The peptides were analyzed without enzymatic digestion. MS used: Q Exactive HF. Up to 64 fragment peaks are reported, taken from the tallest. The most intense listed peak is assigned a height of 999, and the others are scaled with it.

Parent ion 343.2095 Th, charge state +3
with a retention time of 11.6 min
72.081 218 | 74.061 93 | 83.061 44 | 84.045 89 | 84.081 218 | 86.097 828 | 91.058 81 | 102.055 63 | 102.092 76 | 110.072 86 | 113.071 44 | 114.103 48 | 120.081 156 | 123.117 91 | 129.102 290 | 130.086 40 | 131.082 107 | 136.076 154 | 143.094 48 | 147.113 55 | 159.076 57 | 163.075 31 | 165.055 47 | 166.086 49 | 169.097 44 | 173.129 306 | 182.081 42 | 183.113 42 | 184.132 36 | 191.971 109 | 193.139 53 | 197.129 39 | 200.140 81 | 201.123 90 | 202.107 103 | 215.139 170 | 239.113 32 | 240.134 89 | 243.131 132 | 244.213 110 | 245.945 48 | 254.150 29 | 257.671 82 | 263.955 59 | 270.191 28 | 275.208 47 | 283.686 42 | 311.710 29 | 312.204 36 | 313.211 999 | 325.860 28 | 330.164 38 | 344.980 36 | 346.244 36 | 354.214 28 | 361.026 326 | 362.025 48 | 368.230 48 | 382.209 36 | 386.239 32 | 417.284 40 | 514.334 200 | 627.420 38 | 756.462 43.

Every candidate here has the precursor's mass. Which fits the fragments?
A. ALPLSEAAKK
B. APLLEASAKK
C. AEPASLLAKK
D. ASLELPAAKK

ASLELPAAKK, candidate D. Ion types: b and y; matched: 5 for A, 5 for B, 4 for C and 10 for D.

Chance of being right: 0.99
Fragment ions: 147.113 is y1, 74.061 is y1^2, 275.208 is y2, 346.244 is y3, 417.284 is y4, 514.334 is y5, 257.671 is y5^2, 627.420 is y6, 756.462 is y7, 159.076 is b2, 129.102 is y1-18, 130.086 is y1-17, 254.150 is b3-18, 131.082 is a2, 240.134 is int(PAA), 330.164 is int(SLE), 368.230 is int(PAAK), 84.045 is imm E-18, 84.081 is imm K-17, 86.097 is imm L/I, 102.055 is imm E